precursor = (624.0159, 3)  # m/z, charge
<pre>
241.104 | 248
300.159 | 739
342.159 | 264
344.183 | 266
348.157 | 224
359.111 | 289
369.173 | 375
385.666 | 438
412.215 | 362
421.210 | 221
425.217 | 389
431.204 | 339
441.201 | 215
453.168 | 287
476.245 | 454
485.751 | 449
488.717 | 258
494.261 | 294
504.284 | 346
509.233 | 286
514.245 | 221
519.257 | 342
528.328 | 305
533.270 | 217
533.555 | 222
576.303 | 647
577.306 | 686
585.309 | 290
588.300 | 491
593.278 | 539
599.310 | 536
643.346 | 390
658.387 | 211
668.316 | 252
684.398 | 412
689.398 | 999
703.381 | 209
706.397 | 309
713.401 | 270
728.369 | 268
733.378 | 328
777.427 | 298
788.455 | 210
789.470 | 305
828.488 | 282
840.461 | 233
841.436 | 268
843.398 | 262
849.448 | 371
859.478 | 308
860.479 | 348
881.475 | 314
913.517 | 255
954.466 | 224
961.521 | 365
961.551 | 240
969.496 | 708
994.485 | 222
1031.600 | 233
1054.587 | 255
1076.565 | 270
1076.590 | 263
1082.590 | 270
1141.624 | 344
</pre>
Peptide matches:
  [Carbamidomethyl]-LDKGQIQEIVLVGGSTR [doubtful]
  LD[Carbamidomethyl]KGQIQEIVLVGGSTR [doubtful]
Precursor neutral mass: 1869.026 Da
Explained peaks for the leading candidate: 689.398 -> y(7)+, 300.159 -> b(5)++, 969.496 -> b(8)+, 576.303 -> y(6)+, 599.310 -> b(5)+, 476.245 -> b(8)-H2O++, 412.215 -> b(7)-NH3++, 1141.624 -> y(11)-NH3+, 1082.590 -> b(9)+, 1054.587 -> a(9)+, 840.461 -> b(7)+, 533.270 -> b(9)-NH3++, 788.455 -> y(8)+

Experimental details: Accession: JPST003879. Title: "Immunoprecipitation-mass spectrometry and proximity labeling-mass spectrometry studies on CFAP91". Source organism: Mus musculus. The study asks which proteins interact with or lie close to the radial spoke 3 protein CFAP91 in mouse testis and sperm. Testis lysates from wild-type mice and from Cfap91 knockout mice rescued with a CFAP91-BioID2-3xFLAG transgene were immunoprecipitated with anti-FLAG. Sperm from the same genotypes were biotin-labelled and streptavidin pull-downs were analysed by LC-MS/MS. Conditions of this sample: method: nanoLC-MS/MS, timsTOF Pro. Digested with trypsin.